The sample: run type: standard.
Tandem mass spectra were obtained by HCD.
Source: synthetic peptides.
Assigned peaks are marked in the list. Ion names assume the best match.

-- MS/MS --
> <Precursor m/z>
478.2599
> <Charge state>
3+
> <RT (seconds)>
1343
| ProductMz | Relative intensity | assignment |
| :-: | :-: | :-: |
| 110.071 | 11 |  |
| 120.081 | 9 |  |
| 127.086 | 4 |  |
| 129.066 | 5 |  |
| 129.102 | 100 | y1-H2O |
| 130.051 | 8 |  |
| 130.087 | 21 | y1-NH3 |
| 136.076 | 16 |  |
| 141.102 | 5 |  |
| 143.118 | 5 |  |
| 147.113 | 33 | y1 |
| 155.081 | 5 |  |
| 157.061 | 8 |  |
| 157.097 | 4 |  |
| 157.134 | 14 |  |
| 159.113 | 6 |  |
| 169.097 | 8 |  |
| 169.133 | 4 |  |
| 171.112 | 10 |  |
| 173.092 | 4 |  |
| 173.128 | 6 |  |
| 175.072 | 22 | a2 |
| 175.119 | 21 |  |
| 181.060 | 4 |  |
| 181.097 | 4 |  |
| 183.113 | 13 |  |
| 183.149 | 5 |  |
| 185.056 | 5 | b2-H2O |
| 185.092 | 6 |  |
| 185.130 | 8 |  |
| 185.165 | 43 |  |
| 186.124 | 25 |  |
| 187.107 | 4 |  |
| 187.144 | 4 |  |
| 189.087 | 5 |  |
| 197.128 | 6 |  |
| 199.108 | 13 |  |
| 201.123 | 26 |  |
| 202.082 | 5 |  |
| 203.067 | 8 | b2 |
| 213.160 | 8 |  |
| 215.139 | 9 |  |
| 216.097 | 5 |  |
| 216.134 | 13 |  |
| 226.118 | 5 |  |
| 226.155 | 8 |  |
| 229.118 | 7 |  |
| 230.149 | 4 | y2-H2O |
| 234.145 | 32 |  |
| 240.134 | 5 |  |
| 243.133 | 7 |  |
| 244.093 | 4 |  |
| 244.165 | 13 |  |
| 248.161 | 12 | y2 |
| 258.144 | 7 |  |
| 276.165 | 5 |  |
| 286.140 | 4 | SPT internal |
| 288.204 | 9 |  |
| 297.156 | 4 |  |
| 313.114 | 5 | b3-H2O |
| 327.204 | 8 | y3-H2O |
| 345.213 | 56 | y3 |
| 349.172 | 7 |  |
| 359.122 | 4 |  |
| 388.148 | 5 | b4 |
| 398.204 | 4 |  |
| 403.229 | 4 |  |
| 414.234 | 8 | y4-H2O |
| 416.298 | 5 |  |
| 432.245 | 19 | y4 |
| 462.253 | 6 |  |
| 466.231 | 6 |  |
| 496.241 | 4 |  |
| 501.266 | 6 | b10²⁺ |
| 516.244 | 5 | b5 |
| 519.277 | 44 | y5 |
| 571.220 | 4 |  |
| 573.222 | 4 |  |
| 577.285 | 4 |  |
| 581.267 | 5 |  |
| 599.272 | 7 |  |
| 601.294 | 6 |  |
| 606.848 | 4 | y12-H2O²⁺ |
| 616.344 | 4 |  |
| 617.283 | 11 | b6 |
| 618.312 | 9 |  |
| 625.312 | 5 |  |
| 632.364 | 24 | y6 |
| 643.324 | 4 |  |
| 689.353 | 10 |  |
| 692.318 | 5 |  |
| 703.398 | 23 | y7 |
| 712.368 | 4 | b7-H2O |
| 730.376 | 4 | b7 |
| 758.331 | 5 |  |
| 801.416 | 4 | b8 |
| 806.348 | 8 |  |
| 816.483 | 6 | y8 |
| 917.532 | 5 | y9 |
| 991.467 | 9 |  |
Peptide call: DSQGKTLALSSPTK
Estimated probability: 0.99
Modified residues: none | Error: +0.7 ppm | Bond coverage: 11 of 13 | Measured neutral mass: 1431.758 Da | Residues whose order the peaks leave open: D1-S2, Q3-G4